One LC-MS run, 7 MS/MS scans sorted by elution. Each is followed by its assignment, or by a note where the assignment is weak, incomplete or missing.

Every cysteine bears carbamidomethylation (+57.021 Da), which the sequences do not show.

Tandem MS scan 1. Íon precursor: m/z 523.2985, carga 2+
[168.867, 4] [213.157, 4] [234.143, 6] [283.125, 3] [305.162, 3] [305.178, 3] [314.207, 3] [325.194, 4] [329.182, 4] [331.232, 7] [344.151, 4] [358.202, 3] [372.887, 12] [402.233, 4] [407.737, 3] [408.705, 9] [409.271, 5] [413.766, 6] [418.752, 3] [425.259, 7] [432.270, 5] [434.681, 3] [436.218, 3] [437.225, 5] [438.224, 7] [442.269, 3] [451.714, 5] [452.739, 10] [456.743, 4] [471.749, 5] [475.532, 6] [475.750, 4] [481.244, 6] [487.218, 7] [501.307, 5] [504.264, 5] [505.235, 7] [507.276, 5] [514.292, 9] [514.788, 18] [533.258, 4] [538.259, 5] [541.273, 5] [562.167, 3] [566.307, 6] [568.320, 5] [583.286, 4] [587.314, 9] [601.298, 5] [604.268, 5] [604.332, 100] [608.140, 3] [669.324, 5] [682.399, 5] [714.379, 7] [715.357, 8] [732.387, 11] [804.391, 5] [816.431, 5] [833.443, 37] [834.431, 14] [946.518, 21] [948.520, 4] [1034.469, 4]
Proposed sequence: VLTQPSSVSK
Estimated confidence: firm, 99%
Labelled peaks: 213.157: b2, 234.143: y2, 314.207: b3, 402.233: y4-H2O, 408.705: y8-NH3^2+, 442.269: b4, 507.276: y5, 514.292: parent-H2O^2+, 514.788: parent-NH3^2+, 587.314: y6-NH3, 604.332: y6, 714.379: y7-H2O, 715.357: y7-NH3, 732.387: y7, 833.443: y8, 946.518: y9

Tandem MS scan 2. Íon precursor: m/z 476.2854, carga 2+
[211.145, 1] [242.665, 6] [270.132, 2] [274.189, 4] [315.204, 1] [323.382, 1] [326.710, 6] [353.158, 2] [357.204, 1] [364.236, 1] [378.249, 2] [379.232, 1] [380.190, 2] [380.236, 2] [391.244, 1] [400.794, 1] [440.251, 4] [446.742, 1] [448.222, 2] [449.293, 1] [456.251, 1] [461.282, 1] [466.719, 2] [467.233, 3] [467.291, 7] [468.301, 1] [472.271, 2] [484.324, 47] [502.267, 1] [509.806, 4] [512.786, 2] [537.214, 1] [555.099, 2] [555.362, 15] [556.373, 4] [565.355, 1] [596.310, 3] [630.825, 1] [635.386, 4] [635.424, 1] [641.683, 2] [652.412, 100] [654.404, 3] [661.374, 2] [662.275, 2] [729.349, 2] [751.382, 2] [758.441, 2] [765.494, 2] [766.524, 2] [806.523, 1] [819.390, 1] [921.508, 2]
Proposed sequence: EGLPAPIVR
Estimated confidence: firm, 99%
Labelled peaks: 211.145: int(LP), 242.665: y4^2+, 274.189: y2, 326.710: y6^2+, 379.232: int(LPAP), 467.291: y4-NH3, 484.324: y4, 555.362: y5, 635.386: y6-NH3, 652.412: y6, 765.494: y7

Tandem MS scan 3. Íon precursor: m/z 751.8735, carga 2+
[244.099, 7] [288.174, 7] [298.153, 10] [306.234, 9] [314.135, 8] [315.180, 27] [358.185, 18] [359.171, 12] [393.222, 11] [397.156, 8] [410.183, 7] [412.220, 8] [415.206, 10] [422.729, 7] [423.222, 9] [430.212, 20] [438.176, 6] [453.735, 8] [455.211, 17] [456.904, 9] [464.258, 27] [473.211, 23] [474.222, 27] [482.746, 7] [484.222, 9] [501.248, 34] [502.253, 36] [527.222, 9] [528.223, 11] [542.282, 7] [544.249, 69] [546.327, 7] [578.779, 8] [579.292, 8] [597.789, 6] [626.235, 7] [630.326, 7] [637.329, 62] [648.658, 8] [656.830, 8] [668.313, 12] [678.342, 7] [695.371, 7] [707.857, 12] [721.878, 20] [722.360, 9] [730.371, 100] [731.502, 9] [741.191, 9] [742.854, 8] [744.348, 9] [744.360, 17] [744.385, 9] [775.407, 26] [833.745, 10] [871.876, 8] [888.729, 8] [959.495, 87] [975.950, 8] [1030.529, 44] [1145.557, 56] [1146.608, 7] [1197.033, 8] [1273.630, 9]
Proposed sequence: (+43.01)-WKDAPSPVDAAFR
Estimated confidence: good, 85%
Labelled peaks: 358.185: b2, 393.222: y3, 412.220: int(KDAP), 453.735: b8-H2O^2+, 455.211: b3-H2O, 464.258: y4, 473.211: b3, 527.222: b4-NH3, 544.249: b4, 579.292: y5, 637.329: y12^2+, 742.854: parent-H2O^2+, 775.407: y7, 959.495: y9, 1030.529: y10, 1145.557: y11, 1273.630: y12

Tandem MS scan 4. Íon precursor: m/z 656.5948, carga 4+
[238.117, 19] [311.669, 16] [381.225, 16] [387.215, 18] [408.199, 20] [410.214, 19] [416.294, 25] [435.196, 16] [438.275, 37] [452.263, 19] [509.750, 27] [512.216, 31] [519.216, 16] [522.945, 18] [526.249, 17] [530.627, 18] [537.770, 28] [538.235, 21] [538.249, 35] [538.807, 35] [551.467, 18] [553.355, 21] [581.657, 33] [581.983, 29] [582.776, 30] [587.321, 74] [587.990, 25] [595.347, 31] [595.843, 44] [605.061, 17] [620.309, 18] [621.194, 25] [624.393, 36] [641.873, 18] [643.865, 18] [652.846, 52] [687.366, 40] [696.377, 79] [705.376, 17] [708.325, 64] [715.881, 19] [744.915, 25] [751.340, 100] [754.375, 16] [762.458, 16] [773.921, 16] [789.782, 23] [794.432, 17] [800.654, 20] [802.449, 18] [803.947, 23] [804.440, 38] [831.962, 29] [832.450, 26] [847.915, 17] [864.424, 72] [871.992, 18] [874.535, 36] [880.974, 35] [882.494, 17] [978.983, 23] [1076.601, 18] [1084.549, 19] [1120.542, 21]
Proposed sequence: (+43.01)-AVGHLDDLPGTLSDLSDLHAHKLR
Estimated confidence: fair, 75%
Labelled peaks: 381.225: y6^2+, 408.199: b4, 416.294: y3, 509.750: b10^2+, 538.807: y9^2+, 553.355: y4, 587.321: y16^3+, 595.347: y10^2+, 624.393: y5, 652.846: y11^2+, 687.366: y12-H2O^2+, 696.377: y12^2+, 751.340: b7, 794.432: y14-H2O^2+, 831.962: y15^2+, 864.424: b8, 874.535: y7, 1076.601: y9

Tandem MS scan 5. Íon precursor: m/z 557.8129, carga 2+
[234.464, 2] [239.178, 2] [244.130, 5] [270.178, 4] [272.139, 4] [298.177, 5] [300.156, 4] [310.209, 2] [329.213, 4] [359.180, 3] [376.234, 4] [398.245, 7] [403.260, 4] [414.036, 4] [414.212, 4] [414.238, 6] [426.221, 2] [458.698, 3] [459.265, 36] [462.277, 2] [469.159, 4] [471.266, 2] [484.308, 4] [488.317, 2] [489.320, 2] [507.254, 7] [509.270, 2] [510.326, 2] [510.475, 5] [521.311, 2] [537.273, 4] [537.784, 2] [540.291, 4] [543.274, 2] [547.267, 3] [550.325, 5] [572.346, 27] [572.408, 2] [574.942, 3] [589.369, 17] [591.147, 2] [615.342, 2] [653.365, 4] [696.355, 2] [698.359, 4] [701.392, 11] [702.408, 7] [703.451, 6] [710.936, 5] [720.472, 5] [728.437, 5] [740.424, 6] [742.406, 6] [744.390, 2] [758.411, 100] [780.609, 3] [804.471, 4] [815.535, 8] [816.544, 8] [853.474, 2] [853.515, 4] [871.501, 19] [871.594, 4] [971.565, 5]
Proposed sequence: (+43.01)-TVLGELGINR
Estimated confidence: good, 85%
Labelled peaks: 244.130: b2, 270.178: int(VLG), 272.139: y2-NH3, 300.156: int(LGE), 329.213: a3, 414.238: b4, 459.265: y4, 543.274: b5, 572.346: y5, 701.392: y6, 758.411: y7, 853.474: y8-H2O, 871.501: y8

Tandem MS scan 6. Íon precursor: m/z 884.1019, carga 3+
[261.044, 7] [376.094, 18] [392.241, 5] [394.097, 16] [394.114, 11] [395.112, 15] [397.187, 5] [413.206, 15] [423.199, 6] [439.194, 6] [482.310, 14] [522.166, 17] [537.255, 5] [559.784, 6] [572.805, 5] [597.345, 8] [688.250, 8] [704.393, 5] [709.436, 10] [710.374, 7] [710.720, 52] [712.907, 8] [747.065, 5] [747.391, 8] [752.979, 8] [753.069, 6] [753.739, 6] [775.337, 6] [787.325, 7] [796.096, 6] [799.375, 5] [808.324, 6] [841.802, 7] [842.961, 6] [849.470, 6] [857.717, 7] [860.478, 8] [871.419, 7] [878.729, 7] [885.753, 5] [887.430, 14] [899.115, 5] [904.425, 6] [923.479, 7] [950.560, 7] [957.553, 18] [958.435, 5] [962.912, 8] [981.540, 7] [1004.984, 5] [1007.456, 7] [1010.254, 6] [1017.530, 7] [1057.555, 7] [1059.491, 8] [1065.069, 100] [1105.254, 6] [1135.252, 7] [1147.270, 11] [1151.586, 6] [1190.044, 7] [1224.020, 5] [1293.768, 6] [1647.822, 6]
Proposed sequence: unassigned

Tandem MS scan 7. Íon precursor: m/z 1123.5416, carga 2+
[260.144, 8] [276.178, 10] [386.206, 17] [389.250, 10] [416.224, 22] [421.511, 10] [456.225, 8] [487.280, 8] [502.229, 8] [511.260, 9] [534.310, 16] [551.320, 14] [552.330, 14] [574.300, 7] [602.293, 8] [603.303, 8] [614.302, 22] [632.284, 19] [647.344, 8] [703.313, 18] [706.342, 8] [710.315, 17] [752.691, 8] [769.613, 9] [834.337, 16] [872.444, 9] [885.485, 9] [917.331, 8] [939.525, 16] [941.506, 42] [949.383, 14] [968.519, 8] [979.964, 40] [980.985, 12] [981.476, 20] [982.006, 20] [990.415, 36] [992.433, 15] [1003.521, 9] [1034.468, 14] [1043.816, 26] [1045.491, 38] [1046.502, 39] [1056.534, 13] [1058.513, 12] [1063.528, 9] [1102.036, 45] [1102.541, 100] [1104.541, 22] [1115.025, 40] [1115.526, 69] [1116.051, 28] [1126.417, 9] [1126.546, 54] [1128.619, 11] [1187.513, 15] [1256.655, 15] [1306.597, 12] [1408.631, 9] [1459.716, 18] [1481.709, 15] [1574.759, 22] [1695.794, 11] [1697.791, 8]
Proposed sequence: (+43.01)-IMKGEADAMSLDGGYLYIAGK
Estimated confidence: speculative, 35%
Labelled peaks: 260.144: a2, 386.206: int(KGEA), 416.224: b3, 456.225: b4-NH3, 551.320: y5, 574.300: a5, 602.293: b5, 710.315: b14^2+, 941.506: y9, 979.964: y19^2+, 1045.491: y20^2+, 1056.534: y10, 1115.025: parent-NH3^2+, 1115.526: parent-NH3^2+ isotope, 1256.655: y12, 1695.794: b16

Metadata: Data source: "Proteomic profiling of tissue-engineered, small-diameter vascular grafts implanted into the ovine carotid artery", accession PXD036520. The sample analysed here came from Ovis aries. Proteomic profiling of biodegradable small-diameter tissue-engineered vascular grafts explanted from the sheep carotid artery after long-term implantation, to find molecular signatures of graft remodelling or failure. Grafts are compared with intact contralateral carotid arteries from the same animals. Digested with trypsin. Acquisition was done on timsTOF Pro.